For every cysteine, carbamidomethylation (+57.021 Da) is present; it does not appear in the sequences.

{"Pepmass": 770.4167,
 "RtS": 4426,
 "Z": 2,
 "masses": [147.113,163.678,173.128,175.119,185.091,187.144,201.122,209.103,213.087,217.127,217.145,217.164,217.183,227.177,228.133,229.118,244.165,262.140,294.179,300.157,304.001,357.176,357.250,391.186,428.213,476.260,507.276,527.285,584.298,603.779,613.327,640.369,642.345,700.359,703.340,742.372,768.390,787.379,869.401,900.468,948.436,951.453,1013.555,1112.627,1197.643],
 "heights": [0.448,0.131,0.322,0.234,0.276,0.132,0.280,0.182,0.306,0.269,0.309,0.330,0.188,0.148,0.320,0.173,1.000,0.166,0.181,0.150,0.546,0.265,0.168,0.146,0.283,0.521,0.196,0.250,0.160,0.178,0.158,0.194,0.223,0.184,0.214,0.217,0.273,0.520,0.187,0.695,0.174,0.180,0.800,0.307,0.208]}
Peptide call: AGVEAVLLSSHPGFR
Chance of being right: 99%
Modified residues: none | Calculated monoisotopic mass: 1538.8205 Da | Precursor mass error: -1.1 ppm | Bonds covered: 10 of 14 | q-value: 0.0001 | Protein: GDP-D-glucose phosphorylase 1 (GDPGP1, Q5E9T1) | Residues: 188-202 | Neutral mass: 1538.819 Da
Fragment annotation:
mz,ion
175.119,y1
476.260,y4
613.327,y5
700.359,y6
787.379,y7
900.468,y8
1013.555,y9
507.276,y9^2
1112.627,y10
228.133,b3
357.176,b4
428.213,b5
527.285,b6
640.369,b7
300.157,VEA internal

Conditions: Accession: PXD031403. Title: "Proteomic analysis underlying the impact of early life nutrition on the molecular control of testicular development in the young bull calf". The sample was sourced from Bos taurus. Sample conditions: material: testes parenchyma. Proteolysis: trypsin. Mass spectrometer: Q Exactive. Fragmentation method: HCD.